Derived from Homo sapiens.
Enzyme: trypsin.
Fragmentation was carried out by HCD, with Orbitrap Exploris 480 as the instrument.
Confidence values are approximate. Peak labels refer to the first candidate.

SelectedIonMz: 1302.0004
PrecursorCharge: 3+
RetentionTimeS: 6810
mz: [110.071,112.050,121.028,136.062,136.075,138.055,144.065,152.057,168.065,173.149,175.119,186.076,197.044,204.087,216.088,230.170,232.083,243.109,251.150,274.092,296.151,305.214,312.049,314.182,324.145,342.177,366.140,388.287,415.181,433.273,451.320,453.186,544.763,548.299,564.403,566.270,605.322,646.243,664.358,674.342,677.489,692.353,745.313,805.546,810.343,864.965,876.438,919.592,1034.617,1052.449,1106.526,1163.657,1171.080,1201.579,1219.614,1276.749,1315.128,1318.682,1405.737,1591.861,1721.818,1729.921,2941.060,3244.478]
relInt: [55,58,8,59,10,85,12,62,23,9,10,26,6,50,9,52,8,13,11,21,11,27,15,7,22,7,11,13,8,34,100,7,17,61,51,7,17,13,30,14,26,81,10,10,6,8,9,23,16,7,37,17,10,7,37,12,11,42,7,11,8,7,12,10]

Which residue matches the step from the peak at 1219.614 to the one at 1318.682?
Observed 99.068, residue mass 99.068, matched to valine (V).

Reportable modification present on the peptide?
Yes, the following: a TMTpro tag on the N-terminus and a TMTpro tag on K30.

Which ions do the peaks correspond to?
110.071 [imm(H)], 243.109 [int. NQ], 251.150 [int. IH], 296.151 [int. HW-CO], 305.214 [tag ion], 324.145 [int. HW], 342.177 [int. NQV], 415.181 [int. PSTE], 433.273 [b1+], 451.320 [y1+], 453.186 [int. HWE], 548.299 [b2+], 564.403 [y2+], 566.270 [int. IHWE], 605.322 [b3+], 664.358 [a4+], 674.342 [b4-H2O+], 677.489 [y3+], 692.353 [b4+], 805.546 [y4+], 864.965 [y11++], 876.438 [b6+], 919.592 [y5+], 1034.617 [y6+], 1106.526 [b8+], 1163.657 [y7+], 1219.614 [b9+], 1276.749 [y8+], 1318.682 [b10+], 1591.861 [y10+], 1721.818 [b15+]

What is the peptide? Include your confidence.
(tmtpro)-QDGSPSTELVSGGSDNQVIHWEIEDNQLLK(tmtpro), probability 99%

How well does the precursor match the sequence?
That is an error of +0.3 ppm, since the calculated m/z is 1302.0001.